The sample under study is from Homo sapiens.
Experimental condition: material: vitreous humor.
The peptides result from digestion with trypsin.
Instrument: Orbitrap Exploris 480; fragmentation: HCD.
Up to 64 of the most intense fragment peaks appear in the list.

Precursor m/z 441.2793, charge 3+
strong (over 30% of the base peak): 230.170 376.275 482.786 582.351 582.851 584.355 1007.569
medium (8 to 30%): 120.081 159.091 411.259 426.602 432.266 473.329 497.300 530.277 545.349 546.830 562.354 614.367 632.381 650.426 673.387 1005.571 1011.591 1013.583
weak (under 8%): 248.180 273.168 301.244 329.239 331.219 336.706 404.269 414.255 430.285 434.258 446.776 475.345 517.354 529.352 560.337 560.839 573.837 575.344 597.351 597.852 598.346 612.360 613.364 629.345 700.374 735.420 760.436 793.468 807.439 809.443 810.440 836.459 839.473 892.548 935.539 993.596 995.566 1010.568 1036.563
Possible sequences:
  K(tmt)PEAPPPK(tmt): possible
Precursor neutral mass: 1320.816 Da
Assigned peaks: b3 = 584.355; whole tag = 230.170; y1 = 376.275; y7(2+) = 482.786; y2 = 473.329; y6(2+) = 434.258; b5-NH3 = 735.420